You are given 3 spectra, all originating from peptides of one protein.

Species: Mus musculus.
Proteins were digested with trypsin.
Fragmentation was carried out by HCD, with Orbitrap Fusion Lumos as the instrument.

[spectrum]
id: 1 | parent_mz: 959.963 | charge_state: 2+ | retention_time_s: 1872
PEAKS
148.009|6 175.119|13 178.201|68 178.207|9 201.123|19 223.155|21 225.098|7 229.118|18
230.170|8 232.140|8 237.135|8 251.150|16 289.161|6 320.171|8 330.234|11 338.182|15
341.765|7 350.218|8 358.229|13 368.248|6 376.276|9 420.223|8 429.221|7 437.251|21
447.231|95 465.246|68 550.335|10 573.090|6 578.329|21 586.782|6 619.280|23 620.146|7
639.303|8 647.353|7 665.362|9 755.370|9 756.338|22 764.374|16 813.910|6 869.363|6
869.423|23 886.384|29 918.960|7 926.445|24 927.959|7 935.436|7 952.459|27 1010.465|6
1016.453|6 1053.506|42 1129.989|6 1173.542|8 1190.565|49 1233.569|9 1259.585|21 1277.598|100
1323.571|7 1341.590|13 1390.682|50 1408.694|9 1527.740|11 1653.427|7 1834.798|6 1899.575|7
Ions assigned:
175.12  y1 +R
289.16  y2 +N
447.23  y4 +GT
619.28  y6 +GD
756.34  y7 +H
869.42  y8 +L
1016.45  y9 +M[Oxidation]
1341.59  y12 +SHT
229.12  b2 +DL
465.25  b4 +VH
578.33  b5 +L
665.36  b6 +S
429.22  y4-H2O
952.46  y9-CH4SO
1053.51  y10-CH4SO
1190.57  y11-CH4SO
1277.60  y12-CH4SO
1390.68  y13-CH4SO
1527.74  y14-CH4SO
647.35  b6-H2O
1408.69  b13-CH4SO
201.12  a2
437.25  a4
550.34  a5
927.96  parent-CH4SO++
320.17  internal HLS-H2O
338.18  internal HLS
350.22  internal LVH
Proposed sequence: DLVHLSHTM[Oxidation]LHGDGTNR - 0.99

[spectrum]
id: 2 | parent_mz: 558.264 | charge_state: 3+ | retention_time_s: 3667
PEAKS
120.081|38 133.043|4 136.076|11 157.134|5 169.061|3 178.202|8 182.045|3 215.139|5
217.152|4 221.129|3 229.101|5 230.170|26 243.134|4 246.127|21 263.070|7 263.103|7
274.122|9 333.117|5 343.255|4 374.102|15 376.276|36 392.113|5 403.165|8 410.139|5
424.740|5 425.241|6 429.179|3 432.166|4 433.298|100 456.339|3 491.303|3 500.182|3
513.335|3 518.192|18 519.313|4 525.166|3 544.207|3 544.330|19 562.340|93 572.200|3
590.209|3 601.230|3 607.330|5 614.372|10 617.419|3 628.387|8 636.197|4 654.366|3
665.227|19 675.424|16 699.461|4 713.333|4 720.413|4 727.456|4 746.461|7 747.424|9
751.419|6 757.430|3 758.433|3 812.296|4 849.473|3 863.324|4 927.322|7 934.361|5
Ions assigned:
376.28  y1 +K[TMT6plex]
433.30  y2 +G
217.15  y2++
562.34  y3 +E
675.42  y4 +L
746.46  y5 +A
274.12  b2 +C[Carbamidomethyl]L
403.17  b3 +E
518.19  b4 +D
665.23  b5 +M[Oxidation]
812.30  b6 +F
927.32  b7 +D
544.33  y3-H2O
500.18  b4-H2O
601.23  b5-CH4SO
863.32  b7-CH4SO
934.36  b8-CH4SO
133.04  a1
246.13  a2
215.14  internal LE-CO
243.13  internal LE
263.07  internal DM[Oxidation]
263.10  internal FD
374.10  internal EDM[Oxidation]-H2O
392.11  internal EDM[Oxidation]
410.14  internal DM[Oxidation]F
525.17  internal DM[Oxidation]FD
120.08  F immonium
230.17  intact tag
Proposed sequence: C[Carbamidomethyl]LEDM[Oxidation]FDALEGK[TMT6plex] - 0.99

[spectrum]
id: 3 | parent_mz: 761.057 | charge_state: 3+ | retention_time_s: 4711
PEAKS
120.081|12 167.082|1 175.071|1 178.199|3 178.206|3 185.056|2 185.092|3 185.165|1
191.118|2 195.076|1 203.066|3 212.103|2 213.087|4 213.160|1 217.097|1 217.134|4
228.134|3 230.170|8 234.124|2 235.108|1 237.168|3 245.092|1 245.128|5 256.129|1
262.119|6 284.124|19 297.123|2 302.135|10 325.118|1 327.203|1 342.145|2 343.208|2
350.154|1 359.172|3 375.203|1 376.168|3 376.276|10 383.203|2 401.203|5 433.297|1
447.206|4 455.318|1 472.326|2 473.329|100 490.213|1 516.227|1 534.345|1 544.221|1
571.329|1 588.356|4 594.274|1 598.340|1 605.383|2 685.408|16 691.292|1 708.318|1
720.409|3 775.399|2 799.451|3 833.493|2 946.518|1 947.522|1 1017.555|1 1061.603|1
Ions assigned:
376.28  y1 +K[TMT6plex]
473.33  y2 +P
237.17  y2++
588.36  y3 +D
685.41  y4 +P
343.21  y4++
799.45  y5 +N
946.52  y6 +F
1017.56  y7 +A
203.07  b2 +DS
302.14  b3 +V
401.20  b4 +V
775.40  b7 +LNF
455.32  y2-H2O
571.33  y3-NH3
185.06  b2-H2O
284.12  b3-H2O
175.07  a2
185.09  internal PD-CO
185.17  internal VL-CO
212.10  internal NP
213.09  internal PD
213.16  internal VL
217.13  internal PF-CO
228.13  internal LN
234.12  internal NF-CO
245.13  internal PF
262.12  internal NF
327.20  internal VLN
350.15  internal FMA
359.17  internal FNP
375.20  internal LNF
376.17  internal PFM
447.21  internal PFMA
490.21  internal NPFM
594.27  internal PFMAF
708.32  internal PFMAFN
120.08  F immonium
230.17  intact tag
947.52  y6 isotope
Proposed sequence: DSVVLNFNPFMAFNPDPK[TMT6plex] - 0.99

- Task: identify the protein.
  Carnitine O-palmitoyltransferase 2, mitochondrial (Cpt2, P52825).

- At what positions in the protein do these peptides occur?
  DSVVLNFNPFMAFNPDPK (125-142), DLVHLSHTMLHGDGTNR (334-350), CLEDMFDALEGK (643-654).

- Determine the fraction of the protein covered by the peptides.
  Out of 658 residues, 47; that is 7%.